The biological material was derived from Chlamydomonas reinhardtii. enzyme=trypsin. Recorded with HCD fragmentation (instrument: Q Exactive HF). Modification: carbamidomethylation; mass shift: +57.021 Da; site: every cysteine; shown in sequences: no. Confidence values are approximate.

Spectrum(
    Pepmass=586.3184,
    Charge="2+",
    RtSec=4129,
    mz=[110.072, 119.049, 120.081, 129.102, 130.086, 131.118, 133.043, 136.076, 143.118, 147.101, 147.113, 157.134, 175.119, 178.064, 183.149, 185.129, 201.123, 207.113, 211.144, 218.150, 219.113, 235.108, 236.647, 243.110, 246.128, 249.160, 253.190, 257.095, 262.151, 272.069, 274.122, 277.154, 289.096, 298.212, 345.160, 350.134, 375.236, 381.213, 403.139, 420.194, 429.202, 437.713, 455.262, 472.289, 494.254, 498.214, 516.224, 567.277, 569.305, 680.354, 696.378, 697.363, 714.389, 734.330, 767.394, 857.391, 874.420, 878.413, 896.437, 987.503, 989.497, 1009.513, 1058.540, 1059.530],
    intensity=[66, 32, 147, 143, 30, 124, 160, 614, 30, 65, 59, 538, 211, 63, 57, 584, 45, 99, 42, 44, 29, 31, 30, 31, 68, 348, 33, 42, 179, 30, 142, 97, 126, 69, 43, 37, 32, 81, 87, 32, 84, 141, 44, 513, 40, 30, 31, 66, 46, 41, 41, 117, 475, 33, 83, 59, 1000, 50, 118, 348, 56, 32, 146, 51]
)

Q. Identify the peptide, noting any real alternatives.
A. LAICQNPLSR 0.99

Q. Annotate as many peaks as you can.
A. 175.119 y1; 262.151 y2; 375.236 y3; 472.289 y4; 714.389 y6; 874.420 y7; 437.713 y7²⁺; 987.503 y8; 494.254 y8²⁺; 1058.540 y9; 185.129 b2; 298.212 b3; 455.262 y4-NH3; 569.305 y5-NH3; 696.378 y6-H2O; 697.363 y6-NH3; 857.391 y7-NH3; 429.202 y7-NH3²⁺; 157.134 a2; 183.149 int(PL-CO); 201.123 int(LS); 211.144 int(PL); 243.110 int(QN); 246.128 int(IC-CO); 274.122 int(IC); 289.096 int(CQ); 345.160 int(AIC); 403.139 int(CQN); 516.224 int(ICQN); 133.043 imm C(cam)